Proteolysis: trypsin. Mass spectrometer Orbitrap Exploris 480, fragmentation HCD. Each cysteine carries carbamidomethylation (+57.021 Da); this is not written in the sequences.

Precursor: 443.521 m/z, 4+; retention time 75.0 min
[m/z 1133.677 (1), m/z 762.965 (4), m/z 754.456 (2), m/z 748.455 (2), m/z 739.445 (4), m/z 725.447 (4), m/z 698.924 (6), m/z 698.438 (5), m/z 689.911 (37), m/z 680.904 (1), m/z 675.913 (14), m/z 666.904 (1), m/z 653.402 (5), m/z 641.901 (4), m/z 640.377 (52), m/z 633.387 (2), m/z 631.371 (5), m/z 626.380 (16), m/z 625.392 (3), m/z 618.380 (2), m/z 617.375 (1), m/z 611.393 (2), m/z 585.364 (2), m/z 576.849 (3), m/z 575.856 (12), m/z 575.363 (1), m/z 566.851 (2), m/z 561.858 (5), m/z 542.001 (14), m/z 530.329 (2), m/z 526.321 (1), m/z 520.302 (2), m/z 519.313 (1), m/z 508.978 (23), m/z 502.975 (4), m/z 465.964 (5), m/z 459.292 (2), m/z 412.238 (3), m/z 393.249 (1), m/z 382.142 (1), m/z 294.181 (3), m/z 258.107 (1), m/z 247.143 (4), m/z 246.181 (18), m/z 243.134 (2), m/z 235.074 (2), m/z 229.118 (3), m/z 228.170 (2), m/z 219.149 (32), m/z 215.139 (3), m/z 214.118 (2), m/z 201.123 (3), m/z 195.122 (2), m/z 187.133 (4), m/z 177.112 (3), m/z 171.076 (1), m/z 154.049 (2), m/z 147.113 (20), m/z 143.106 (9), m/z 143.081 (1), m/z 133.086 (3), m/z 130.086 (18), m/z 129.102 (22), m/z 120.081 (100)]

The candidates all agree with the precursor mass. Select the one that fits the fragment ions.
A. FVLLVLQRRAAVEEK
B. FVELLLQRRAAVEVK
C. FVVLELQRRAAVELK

B (FVELLLQRRAAVEVK).

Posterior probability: 99%
Matched peaks: 120.081 imm. F, 689.911 b12-H2O²⁺, 219.149 a2, 508.978 y13³⁺, 129.102 y1-H2O, 147.113 y1, 130.086 y1-NH3, 246.181 y2, 542.001 y14³⁺, 698.924 b12²⁺, 698.438 y12²⁺, 465.964 y12³⁺, 247.143 b2, 641.901 y11²⁺, 762.965 y13²⁺, 576.849 y10-NH3²⁺, 215.139 EL-CO internal, 201.123 VE-CO internal, 229.118 VE internal, 633.387 y11-NH3²⁺, 754.456 y7-H2O, 228.170 y2-H2O, 243.134 EL internal, 585.364 y10²⁺, 520.302 y9-NH3²⁺, 143.081 AA internal